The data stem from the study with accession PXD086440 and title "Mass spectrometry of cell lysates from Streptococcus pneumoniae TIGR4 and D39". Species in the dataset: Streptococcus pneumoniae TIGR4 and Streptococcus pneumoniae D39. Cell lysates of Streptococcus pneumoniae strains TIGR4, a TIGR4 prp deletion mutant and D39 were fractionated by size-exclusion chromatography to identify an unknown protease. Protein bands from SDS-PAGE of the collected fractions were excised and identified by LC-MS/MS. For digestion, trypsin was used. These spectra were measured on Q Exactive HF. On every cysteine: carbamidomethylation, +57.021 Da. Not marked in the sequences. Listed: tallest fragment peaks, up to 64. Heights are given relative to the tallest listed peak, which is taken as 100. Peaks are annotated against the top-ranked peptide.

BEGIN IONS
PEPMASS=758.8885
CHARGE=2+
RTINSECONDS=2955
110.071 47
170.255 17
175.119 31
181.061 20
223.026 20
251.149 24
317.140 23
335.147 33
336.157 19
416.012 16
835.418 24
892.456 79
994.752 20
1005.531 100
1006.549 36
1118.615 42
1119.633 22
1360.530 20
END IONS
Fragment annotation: y(1) +R 175.119; y(8) 892.456; y(9) +I 1005.531; y(10) +L 1118.615; b(3)-CH4SO 335.147; internal HL 251.149; Imm-H 110.071
Suggested sequence: NM(ox)HLIGQSQVAFR (probable)
Modified residues: oxidation on M2
Chemical formula: C65H105N21O19S
Calculated monoisotopic mass: 1515.7616 Da
Mass error: +0.5 ppm
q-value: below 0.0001
Protein: Septation ring formation regulator EzrA (ezrA, Q04L94)
Protein positions: 59-71
Order not shown by the fragments: N1-H3, G6-F12